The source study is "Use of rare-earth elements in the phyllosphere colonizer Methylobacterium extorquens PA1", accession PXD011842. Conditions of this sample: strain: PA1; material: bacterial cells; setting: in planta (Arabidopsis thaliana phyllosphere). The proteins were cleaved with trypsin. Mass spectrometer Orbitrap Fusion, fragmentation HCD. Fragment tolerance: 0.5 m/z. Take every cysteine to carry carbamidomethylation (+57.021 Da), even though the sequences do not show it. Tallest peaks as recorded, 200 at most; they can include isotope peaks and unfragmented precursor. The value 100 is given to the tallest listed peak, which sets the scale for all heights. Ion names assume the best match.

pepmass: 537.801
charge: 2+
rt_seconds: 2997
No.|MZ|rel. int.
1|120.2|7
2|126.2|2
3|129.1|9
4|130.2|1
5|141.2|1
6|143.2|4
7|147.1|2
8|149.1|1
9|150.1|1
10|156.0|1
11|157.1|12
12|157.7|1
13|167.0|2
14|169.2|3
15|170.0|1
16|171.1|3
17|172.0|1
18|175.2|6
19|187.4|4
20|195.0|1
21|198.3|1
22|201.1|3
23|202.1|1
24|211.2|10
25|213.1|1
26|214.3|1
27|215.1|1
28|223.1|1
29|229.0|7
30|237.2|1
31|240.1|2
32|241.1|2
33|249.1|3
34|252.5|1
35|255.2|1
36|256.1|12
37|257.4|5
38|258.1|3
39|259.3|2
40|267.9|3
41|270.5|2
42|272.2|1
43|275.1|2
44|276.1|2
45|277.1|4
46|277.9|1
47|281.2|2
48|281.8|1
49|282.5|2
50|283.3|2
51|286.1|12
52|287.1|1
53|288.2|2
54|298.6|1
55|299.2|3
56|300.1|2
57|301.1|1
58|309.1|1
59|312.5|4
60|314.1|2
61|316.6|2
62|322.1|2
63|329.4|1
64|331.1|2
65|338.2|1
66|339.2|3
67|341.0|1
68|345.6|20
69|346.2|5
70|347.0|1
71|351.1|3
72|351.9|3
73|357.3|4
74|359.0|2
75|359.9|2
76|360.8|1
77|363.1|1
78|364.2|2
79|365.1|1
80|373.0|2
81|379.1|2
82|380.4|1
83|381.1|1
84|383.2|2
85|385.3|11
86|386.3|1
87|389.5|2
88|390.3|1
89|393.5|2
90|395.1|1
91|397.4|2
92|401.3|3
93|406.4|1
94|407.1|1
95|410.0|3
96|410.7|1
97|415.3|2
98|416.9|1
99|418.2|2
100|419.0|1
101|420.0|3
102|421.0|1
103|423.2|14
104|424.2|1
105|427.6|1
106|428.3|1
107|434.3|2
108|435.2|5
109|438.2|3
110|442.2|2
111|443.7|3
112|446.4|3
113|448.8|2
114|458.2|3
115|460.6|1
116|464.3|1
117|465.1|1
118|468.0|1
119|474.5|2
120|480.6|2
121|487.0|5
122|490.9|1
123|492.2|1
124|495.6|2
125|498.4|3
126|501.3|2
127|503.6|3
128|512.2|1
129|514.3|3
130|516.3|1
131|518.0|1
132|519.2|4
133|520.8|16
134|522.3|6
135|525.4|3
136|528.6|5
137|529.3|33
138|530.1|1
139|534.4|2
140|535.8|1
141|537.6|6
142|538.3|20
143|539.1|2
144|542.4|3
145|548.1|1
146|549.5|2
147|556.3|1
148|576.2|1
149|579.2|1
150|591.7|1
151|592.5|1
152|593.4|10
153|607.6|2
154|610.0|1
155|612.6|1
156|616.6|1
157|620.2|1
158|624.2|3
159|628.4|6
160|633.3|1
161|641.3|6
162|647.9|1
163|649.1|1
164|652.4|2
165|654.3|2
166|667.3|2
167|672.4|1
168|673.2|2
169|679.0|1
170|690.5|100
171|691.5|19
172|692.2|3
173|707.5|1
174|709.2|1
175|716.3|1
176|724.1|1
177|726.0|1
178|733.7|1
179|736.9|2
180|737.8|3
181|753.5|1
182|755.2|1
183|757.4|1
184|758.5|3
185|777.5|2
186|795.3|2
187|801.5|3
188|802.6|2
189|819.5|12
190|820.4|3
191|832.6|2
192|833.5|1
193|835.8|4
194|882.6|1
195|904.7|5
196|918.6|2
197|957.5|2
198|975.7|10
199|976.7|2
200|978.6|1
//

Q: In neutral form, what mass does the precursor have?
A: By the relation M = (m/z − 1.00728) × 2, M is 1073.587 Da.

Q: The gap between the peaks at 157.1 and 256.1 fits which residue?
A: The two peaks differ by 99.0; this matches valine (V), residue mass 99.1.

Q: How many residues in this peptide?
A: Peptide length = 10 residues.

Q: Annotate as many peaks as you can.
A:
immonium F: 120.2
a2: 129.1
b2: 157.1
y1: 175.2
b3: 256.1
y6^2: 345.6
a4: 357.3
b4: 385.3
b4 isotope: 386.3
y3: 423.2
y3 isotope: 424.2
y4: 522.3
y5: 593.4
y6: 690.5
y6 isotope: 691.5
y7-H2O: 801.5
y7-H2O isotope: 802.6
y7: 819.5
y7 isotope: 820.4
y9: 975.7
y9 isotope: 976.7

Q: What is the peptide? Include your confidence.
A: VGVEPAVFTR, very high, 99%

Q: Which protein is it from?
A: ABC transporter substrate-binding protein (KEC54_21045, A0AAX3WDF0), residues 266 to 275; it is shared, with other genes numbering 2.

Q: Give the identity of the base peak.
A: m/z 690.5: y6, the last 6 residues (PAVFTR), charge 1+.

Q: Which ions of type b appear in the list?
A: b2, b3 and b4.